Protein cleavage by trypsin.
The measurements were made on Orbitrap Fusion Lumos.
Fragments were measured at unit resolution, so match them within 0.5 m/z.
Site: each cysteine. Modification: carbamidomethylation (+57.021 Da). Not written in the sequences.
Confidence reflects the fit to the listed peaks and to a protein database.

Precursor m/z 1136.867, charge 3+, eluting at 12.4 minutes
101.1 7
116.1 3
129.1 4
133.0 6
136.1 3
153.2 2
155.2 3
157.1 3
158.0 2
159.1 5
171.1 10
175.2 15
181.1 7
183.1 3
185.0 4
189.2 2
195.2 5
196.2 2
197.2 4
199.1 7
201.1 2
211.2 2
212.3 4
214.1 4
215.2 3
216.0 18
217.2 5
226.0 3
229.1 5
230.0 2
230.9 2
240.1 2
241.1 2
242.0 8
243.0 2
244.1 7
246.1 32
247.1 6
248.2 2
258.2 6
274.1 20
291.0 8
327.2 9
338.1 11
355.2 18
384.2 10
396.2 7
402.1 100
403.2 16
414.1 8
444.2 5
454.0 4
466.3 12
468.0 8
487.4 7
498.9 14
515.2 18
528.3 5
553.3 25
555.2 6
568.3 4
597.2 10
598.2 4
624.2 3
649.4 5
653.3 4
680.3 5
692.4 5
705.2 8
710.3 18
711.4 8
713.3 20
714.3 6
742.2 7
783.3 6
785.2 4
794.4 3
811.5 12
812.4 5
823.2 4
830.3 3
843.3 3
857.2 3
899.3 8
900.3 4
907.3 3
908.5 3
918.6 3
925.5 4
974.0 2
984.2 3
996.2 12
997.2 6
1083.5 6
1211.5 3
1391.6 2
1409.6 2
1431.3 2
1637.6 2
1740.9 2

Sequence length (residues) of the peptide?
28 residues in total.

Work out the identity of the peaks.
175.2 y1; 338.1 y2; 466.3 y3; 553.3 y4; 713.3 y5; 899.3 y6; 996.2 y7; 498.9 y7++; 1083.5 y8; 1211.5 y9; 1409.6 y11; 705.2 y11++; 274.1 b2; 402.1 b3; 515.2 b4; 157.1 y1-H2O; 1391.6 y11-H2O; 384.2 b3-H2O; 133.0 a1; 246.1 a2; 136.1 Imm-Y; 159.1 Imm-W; 403.2 b3 M+1; 714.3 y5 M+1; 900.3 y6 M+1; 997.2 y7 M+1

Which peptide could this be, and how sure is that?
- CLQIPEKLELTNETSENPTQSPWCSQYR (almost certain)

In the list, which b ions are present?
b2, b3 and b4.

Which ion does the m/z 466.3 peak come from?
m/z 466.3 represents y3, namely the last 3 residues (QYR), charge 1+.